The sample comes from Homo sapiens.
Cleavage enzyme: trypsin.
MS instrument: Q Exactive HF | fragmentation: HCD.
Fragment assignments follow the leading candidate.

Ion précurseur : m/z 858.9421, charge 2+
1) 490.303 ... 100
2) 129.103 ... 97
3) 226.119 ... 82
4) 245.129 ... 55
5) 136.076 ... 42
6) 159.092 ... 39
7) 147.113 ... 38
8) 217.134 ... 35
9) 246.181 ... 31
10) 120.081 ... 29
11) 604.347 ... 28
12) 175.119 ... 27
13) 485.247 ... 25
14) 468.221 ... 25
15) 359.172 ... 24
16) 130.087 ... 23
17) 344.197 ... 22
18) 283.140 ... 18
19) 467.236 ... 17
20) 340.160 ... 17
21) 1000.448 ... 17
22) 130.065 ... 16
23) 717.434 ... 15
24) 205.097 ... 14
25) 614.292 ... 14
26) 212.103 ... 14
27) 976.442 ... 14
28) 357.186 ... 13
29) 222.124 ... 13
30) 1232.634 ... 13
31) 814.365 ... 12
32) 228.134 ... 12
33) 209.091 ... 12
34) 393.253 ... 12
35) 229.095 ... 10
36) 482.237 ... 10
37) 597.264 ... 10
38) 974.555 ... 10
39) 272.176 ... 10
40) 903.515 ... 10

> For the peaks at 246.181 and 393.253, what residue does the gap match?
The gap comes to 147.072. The residue that fits is phenylalanine (F), residue mass 147.068.

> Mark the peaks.
- y1, 147.113
- y2, 246.181
- y3, 393.253
- y4, 490.303
- y5, 604.347
- y6, 717.434
- y7, 903.515
- y8, 974.555
- y10, 1232.634
- b3, 229.095
- b4, 357.186
- b5, 485.247
- b6, 614.292
- b8, 814.365
- b9, 1000.448
- y1-H2O, 129.103
- y1-NH3, 130.087
- b4-NH3, 340.160
- b5-H2O, 467.236
- b5-NH3, 468.221
- b6-NH3, 597.264
- int(NP), 212.103
- int(PF-CO), 217.134
- int(IN), 228.134
- int(PF), 245.129
- int(PFV), 344.197
- int(NPF), 359.172
- imm. F, 120.081
- imm. W, 159.092

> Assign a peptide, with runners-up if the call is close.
{"GGNKQEEAWINPFVK": "firm"}

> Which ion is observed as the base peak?
The peak at m/z 490.303 is y4: the last 4 residues (PFVK), charge 1+.